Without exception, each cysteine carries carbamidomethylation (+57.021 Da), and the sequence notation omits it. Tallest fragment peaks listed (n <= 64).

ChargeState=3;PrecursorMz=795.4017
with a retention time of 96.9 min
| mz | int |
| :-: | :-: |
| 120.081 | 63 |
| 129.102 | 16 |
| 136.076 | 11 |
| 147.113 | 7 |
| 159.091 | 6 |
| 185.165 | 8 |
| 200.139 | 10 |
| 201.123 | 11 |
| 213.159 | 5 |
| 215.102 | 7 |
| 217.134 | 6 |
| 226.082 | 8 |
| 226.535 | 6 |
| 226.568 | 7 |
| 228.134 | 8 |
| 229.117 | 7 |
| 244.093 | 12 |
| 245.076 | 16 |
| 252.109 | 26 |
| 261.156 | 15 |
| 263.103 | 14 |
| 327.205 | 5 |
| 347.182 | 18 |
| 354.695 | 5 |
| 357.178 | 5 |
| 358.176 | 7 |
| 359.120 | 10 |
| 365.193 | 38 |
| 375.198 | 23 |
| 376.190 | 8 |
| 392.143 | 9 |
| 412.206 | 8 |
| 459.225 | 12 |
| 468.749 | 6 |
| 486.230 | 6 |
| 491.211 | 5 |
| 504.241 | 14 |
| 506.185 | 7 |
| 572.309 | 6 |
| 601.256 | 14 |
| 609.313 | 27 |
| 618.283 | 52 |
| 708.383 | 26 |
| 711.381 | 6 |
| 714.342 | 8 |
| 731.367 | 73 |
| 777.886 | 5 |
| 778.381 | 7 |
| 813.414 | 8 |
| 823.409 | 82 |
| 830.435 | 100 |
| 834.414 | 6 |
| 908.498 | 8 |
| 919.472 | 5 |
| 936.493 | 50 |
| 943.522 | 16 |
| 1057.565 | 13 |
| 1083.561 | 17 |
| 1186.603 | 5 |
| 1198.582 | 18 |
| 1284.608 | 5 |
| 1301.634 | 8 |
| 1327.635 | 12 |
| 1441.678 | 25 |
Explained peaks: 147.113 = y(1) +K, 261.156 = y(3) +GG, 375.198 = y(4) +N, 504.241 = y(5) +E, 618.283 = y(6) +N, 731.367 = y(7) +I, 830.435 = y(8) +V, 943.522 = y(9) +I, 1057.565 = y(10) +N, 1186.603 = y(11) +E, 1301.634 = y(12) +D, 252.109 = b(2) +HN, 365.193 = b(3) +L, 609.313 = b(5) +PF, 708.383 = b(6) +V, 354.695 = b(6)^2, 823.409 = b(7) +D, 412.206 = b(7)^2, 936.493 = b(8) +I, 468.749 = b(8)^2, 1083.561 = b(9) +F, 1198.582 = b(10) +D, 1327.635 = b(11) +E, 1441.678 = b(12) +N, 777.886 = b(13)^2 +I, 129.102 = y(1)-H2O, 486.230 = y(5)-H2O, 601.256 = y(6)-NH3, 714.342 = y(7)-NH3, 813.414 = y(8)-NH3, 1284.608 = y(12)-NH3, 347.182 = b(3)-H2O, 919.472 = b(8)-NH3, 908.498 = a(8), 185.165 = internal-IV-CO, 200.139 = internal-NL-CO, 201.123 = internal-DI-CO, 213.159 = internal-IV, 215.102 = internal-VD, 226.082 = internal-EN-H2O, 228.134 = internal-NL, 229.117 = internal-DI, 244.093 = internal-EN, 245.076 = internal-DE, 263.103 = internal-FD, 327.205 = internal-NIV, 357.178 = internal-ENI, 359.120 = internal-DEN, 392.143 = internal-FDE, 459.225 = internal-PFVD, 491.211 = internal-DIFD, 506.185 = internal-FDEN, 572.309 = internal-PFVDI, 120.081 = immonium F, 778.381 = b(13)^2+i
Proposed peptide: HNLPFVDIFDENIVINENGGK - near certain
Modifications: none
Monoisotopic mass: 2383.1808 Da
Mass error: +1.0 ppm
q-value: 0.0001
Species: Fervidobacterium pennivorans
Observed mass: 2383.183 Da
Residues whose order the peaks leave open: H1-N2, P4-F5

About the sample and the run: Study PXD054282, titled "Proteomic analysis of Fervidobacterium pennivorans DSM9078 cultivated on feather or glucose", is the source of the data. The sample was sourced from Fervidobacterium pennivorans DSM 9078. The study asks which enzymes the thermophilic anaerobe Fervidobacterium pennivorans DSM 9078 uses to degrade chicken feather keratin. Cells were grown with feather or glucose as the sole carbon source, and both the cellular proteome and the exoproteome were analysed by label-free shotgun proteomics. Sample details: strain: DSM 9078; genome: CP003260. Protein cleavage by trypsin. Tandem mass spectra were obtained on Orbitrap Exploris 480.